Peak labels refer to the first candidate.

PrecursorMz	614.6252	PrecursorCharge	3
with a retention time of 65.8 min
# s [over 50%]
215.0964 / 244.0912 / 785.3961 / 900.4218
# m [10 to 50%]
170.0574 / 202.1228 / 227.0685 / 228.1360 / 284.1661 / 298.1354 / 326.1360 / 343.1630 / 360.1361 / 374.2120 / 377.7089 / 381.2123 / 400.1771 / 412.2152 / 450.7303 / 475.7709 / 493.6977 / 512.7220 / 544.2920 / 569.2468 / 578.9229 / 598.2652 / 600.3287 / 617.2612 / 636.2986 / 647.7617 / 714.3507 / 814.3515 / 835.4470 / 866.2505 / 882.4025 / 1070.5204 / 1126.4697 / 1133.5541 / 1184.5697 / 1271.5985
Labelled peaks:
| m/z | ion |
|---|---|
| 244.0912 | b2 |
| 900.4218 | y7 |
| 785.3961 | y6 |
| 227.0685 | b2-NH3 |
| 636.2986 | y11^2+ |
| 882.4025 | y7-H2O |
| 1184.5697 | y10 |
| 1271.5985 | y11 |
| 326.1360 | b3-NH3 |
| 284.1661 | y2 |
| 343.1630 | b3 |
| 228.1360 | QV internal |
| 1070.5204 | y9 |
Ranked matches:
* DQVDISNGLDWSLDHK: 99%
Mods: none
Elemental formula: C79H120N22O29
Monoisotopic mass: 1840.8592 Da
Precursor mass error: -2.9 ppm
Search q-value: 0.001
From protein: Regucalcin (Rgn, Q03336)
Position in protein: 148-163
Taxon: Rattus norvegicus
Measured neutral mass: 1840.854 Da

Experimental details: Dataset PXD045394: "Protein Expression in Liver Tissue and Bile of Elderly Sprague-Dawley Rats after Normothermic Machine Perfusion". Organism: Rattus norvegicus. Liver tissue homogenized and lyophilized; bile after 6 h perfusion; FASP digestion and desalting; nanoHPLC (UltiMate 3000) coupled to ESI-QTOF Impact II; ProteinScape label-free quantification, emPAI for bile. Conditions of this sample: strain: Sprague-Dawley; material: liver tissue. The enzyme used for digestion was trypsin. MS used: impact II.